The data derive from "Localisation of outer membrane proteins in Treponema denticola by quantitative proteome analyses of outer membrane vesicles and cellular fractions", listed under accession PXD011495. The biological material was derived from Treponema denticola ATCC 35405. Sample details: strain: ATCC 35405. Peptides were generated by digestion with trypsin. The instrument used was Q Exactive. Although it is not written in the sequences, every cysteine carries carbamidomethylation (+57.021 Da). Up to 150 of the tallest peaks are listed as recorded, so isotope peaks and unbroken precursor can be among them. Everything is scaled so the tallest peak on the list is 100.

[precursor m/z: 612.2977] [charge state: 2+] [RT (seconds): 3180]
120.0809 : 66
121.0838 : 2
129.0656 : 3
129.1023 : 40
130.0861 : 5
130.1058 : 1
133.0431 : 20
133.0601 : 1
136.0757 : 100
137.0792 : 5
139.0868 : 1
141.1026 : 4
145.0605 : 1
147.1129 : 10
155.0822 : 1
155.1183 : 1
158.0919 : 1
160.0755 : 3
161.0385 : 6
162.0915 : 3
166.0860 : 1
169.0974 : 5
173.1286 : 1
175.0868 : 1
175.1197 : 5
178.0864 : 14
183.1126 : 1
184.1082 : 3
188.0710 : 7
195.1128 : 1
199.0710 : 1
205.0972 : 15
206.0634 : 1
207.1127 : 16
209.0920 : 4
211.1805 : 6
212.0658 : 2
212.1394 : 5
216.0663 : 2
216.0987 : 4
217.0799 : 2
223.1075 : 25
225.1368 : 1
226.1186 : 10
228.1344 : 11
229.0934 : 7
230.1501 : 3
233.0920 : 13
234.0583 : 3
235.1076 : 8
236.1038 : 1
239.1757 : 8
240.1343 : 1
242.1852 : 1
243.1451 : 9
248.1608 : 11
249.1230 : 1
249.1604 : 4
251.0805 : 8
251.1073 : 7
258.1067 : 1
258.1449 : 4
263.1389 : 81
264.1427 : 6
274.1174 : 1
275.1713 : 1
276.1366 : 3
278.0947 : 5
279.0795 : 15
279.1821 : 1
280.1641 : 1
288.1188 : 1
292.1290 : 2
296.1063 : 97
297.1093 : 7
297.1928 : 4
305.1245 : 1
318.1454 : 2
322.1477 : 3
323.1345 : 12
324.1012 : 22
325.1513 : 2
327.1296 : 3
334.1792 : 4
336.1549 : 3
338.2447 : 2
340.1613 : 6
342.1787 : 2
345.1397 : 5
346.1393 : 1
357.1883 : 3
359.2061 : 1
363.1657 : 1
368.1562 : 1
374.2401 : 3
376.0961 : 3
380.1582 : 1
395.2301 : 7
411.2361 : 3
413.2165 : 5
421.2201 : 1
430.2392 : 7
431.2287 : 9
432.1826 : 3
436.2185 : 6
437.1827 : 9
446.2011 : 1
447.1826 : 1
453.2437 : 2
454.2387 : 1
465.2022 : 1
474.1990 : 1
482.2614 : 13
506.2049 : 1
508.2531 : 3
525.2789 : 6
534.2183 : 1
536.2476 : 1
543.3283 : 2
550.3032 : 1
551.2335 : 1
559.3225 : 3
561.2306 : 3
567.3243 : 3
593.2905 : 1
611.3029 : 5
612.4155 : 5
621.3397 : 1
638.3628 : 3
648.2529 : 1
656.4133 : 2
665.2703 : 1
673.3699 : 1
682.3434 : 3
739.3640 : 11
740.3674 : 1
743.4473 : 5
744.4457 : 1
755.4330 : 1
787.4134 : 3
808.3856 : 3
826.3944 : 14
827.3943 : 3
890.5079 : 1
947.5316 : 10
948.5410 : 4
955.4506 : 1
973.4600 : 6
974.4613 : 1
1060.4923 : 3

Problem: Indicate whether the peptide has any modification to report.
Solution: The answer is no.

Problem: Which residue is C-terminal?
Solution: F = phenylalanine.

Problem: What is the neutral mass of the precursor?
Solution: Neutral mass = 2 × (m/z − 1.00728) = 1222.581 Da.

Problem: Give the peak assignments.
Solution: immonium Y at 136.0757; a2+ at 296.1063; y2+ at 263.1389; immonium F at 120.0809; b2+ at 324.1012; a1+ at 133.0431; LN internal at 228.1344; y4+ at 431.2287; NK internal at 243.1451; b3+ at 437.1827; NN internal at 229.0934; a2+ isotope at 297.1093; y2+ isotope at 264.1427; y4-H2O+ at 413.2165; PA internal at 169.0974; immonium Y isotope at 137.0792; PA-CO internal at 141.1026; KPA internal at 297.1928; y3+ at 334.1792; y7+ at 787.4134; y5+ at 559.3225; NNK internal at 357.1883; NKPA internal at 411.2361; immonium F isotope at 121.0838; LNN internal at 342.1787; b5-NH3+ at 648.2529; y6+ at 673.3699; b5+ at 665.2703; NNKP internal at 454.2387; y5++ at 280.1641; y1+ at 166.0860; b4+ at 551.2335

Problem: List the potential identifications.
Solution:
- CYLNNKPAPF (99%)

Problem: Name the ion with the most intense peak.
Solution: m/z 136.0757, ion immonium Y, the immonium ion of tyrosine.

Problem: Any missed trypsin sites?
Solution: Missed cleavages: none.

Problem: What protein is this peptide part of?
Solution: V-type ATPase, K subunit (atpK, Q73M31), residues 37 to 46.

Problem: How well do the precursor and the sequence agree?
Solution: We calculate m/z 612.2975, so the error is +0.3 ppm.